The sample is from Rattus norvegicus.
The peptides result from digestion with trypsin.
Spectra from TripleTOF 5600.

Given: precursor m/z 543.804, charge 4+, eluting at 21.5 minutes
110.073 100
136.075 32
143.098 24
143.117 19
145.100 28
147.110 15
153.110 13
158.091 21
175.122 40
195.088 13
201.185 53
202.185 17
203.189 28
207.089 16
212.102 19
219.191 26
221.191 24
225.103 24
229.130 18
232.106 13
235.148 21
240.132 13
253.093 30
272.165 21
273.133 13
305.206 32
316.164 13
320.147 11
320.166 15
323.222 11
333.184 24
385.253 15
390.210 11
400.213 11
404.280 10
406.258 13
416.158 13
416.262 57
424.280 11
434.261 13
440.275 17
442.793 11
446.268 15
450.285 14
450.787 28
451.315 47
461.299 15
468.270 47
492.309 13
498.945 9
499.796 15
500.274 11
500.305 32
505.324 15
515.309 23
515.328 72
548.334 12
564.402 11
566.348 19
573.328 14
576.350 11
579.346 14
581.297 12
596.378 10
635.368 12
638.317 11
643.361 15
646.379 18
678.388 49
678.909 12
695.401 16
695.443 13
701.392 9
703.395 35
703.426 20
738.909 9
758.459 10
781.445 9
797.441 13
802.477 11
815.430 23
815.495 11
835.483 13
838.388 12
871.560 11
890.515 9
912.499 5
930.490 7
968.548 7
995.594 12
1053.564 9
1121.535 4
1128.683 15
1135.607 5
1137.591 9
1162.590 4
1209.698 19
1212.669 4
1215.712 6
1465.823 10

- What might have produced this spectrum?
  [+304.2054]-YK[+304.2054]TQIDHYVGIAR (very high, 99%)

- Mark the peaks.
  175.122: y1
416.262: y4
515.328: y5
678.388: y6
930.490: y8
468.270: b1
450.787: b2 2+
158.091: y1-NH3
229.130: y2-NH3
492.309: b3-H2O 2+
440.275: a1
416.158: internal-DHY
110.073: immonium H
136.075: immonium Y

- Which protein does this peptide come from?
  Reticulon-3 (Rtn3, Q6RJR6), residues 905 to 917.

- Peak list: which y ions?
  y1, y4, y5, y6 and y8.

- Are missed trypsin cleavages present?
  Uncut after K2; total 1.